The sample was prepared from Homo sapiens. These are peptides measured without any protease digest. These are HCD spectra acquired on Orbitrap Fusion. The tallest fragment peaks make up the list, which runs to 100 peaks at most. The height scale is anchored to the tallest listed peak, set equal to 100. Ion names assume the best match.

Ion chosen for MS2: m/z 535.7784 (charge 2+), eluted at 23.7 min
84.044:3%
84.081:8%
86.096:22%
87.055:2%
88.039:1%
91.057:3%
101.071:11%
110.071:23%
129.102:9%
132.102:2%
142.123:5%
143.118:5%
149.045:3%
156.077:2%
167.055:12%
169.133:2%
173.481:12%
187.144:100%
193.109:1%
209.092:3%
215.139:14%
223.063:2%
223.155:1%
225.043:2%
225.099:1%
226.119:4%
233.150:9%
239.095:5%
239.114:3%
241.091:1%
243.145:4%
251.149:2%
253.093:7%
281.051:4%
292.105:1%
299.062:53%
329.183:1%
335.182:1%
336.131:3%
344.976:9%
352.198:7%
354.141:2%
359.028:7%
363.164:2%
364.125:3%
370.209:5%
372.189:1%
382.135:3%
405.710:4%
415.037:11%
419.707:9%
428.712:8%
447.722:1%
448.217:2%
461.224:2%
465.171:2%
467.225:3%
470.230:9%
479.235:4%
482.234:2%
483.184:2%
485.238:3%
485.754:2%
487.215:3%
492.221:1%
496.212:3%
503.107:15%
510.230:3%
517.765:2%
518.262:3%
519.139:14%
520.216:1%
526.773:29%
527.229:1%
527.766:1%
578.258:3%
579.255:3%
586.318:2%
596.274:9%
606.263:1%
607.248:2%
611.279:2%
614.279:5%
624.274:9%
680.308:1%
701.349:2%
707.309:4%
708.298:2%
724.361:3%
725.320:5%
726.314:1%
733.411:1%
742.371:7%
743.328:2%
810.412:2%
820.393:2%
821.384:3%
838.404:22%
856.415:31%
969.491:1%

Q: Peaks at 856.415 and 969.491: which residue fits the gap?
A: The residue matching the gap of 113.076 is leucine or isoleucine (L/I), residue mass 113.084.

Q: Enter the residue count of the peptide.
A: It contains 9 residues.

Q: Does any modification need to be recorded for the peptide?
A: No, nothing to report.

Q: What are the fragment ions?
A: 132.102 [y1] | 233.150 [y2] | 370.209 [y3] | 485.238 [y4] | 614.279 [y5] | 742.371 [y6] | 856.415 [y7] | 428.712 [y7^2] | 969.491 [y8] | 215.139 [b2] | 329.183 [b3] | 586.318 [b5] | 701.349 [b6] | 838.404 [b7] | 419.707 [b7^2] | 470.230 [b8^2] | 352.198 [y3-H2O] | 467.225 [y4-H2O] | 724.361 [y6-H2O] | 820.393 [b7-H2O] | 821.384 [b7-NH3] | 461.224 [b8-H2O^2] | 187.144 [a2] | 810.412 [a7] | 526.773 [prec-H2O^2] | 225.099 [int(DH-CO)] | 239.114 [int(HT)] | 243.145 [int(NK)] | 253.093 [int(DH)] | 336.131 [int(DHT-H2O)] | 354.141 [int(DHT)] | 364.125 [int(EDH-H2O)] | 372.189 [int(NKE)] | 382.135 [int(EDH)] | 483.184 [int(EDHT)] | 487.215 [int(NKED)] | 510.230 [int(KEDH)] | 84.044 [immonium E-H2O] | 84.081 [immonium K-NH3] | 86.096 [immonium L/I] | 87.055 [immonium N] | 88.039 [immonium D] | 110.071 [immonium H]

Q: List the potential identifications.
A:
#1 TINKEDHTL (near certain)